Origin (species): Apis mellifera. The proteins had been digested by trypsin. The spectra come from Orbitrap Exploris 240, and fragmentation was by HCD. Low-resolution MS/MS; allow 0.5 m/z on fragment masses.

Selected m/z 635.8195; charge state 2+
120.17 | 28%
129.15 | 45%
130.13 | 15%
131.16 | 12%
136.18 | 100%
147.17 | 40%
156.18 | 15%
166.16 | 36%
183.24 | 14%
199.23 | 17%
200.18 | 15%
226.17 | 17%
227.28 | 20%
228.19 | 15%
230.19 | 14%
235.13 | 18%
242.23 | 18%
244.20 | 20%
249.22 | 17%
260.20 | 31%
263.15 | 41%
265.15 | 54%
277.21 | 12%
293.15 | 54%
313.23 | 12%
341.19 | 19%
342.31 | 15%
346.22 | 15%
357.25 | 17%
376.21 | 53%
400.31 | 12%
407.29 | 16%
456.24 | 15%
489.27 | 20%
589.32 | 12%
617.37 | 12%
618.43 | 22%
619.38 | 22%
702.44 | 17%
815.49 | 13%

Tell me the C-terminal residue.
Lysine [K].

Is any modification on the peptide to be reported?
No.

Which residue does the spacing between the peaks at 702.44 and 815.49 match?
Delta = 113.05; match: leucine or isoleucine (L/I) (residue mass 113.08).

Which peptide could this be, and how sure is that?
YEYLLDQAQK, 0.99

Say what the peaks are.
| m/z | ion |
|---|---|
| 265.15 | a2 |
| 293.15 | b2 |
| 129.15 | y1-H2O |
| 147.17 | y1 |
| 702.44 | y6 |
| 456.24 | b3 |
| 346.22 | y3 |
| 815.49 | y7 |
| 589.32 | y5 |

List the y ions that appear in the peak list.
y1, y3, y5, y6 and y7.

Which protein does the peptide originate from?
Cell division cycle 5-like protein (LOC552527, A0A7M7RAG4), residues 100 to 109.

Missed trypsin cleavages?
Zero.

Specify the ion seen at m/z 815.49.
Peak m/z 815.49 -> y7: the last 7 residues (LLDQAQK), charge 1+.